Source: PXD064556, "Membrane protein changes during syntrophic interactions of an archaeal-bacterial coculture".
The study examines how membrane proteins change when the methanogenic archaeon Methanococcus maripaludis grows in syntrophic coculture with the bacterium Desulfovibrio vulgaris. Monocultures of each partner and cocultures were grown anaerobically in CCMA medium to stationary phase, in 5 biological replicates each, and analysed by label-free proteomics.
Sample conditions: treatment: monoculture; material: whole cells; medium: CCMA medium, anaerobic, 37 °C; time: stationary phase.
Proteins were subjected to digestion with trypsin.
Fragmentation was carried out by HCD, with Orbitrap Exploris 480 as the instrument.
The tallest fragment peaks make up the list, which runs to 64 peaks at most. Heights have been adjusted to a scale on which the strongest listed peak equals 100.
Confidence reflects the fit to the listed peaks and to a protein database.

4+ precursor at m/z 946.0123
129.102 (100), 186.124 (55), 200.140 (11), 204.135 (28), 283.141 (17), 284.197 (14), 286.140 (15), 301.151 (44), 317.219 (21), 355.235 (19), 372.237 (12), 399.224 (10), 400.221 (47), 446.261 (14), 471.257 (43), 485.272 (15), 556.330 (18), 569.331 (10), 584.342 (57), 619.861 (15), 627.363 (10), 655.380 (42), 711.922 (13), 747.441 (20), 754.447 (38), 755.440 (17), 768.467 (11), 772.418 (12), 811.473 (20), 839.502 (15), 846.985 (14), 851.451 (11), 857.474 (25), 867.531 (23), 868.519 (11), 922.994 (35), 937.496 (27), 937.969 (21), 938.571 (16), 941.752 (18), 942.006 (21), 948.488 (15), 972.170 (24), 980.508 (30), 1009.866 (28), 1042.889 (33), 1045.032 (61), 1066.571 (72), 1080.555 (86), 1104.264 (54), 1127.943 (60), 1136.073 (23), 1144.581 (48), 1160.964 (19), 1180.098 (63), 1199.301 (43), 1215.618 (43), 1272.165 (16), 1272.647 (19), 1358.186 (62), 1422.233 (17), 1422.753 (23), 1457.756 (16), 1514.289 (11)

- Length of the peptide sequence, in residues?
  It contains 36 residues.

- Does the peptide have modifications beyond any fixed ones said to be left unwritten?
  No modifications to list.

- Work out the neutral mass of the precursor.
  (m/z − 1.00728) × 4 = 3780.020 Da.

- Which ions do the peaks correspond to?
  204.135 [y2 +GK] | 317.219 [y3 +L] | 446.261 [y4 +E] | 772.418 [y13 2+] | 857.474 [y15 2+ +GL] | 922.994 [y16 2+ +M] | 980.508 [y17 2+ +D] | 1045.032 [y18 2+ +E] | 1080.555 [y19 2+ +A] | 1144.581 [y20 2+ +Q] | 1180.098 [y21 2+ +A] | 1215.618 [y22 2+ +A] | 1272.165 [y23 2+ +L] | 1358.186 [y25 2+ +GD] | 1422.233 [y26 2+ +K] | 948.488 [y26 3+] | 1457.756 [y27 2+ +A] | 972.170 [y27 3+] | 1514.289 [y28 2+ +I] | 1009.866 [y28 3+] | 1042.889 [y29 3+ +V] | 1066.571 [y30 3+ +A] | 1104.264 [y31 3+ +I] | 1127.943 [y32 3+ +A] | 1160.964 [y33 3+ +V] | 1199.301 [y34 3+ +D] | 186.124 [b2 +GK] | 301.151 [b3 +D] | 400.221 [b4 +V] | 471.257 [b5 +A] | 584.342 [b6 +I] | 655.380 [b7 +A] | 754.447 [b8 +V] | 867.531 [b9 +I] | 938.571 [b10 +A] | 619.861 [b13 2+ +KGD] | 711.922 [b15 2+ +LA] | 747.441 [b16 2+ +A] | 811.473 [b17 2+ +Q] | 846.985 [b18 2+ +A] | 129.102 [y1-H2O] | 1136.073 [y20-NH3 2+] | 283.141 [b3-H2O] | 941.752 [precursor-NH3 4+] | 200.140 [int AK] | 284.197 [int VAI] | 286.140 [int DVA] | 355.235 [int VAIA] | 399.224 [int DVAI] | 942.006 [precursor-NH3 4+ iso1]

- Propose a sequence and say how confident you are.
  - GKDVAIAVIAKGDLAAQAEDMGLTVIRQEELEELGK (0.99)

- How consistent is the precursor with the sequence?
  theoretical_mz=946.0068; error=+5.9 ppm.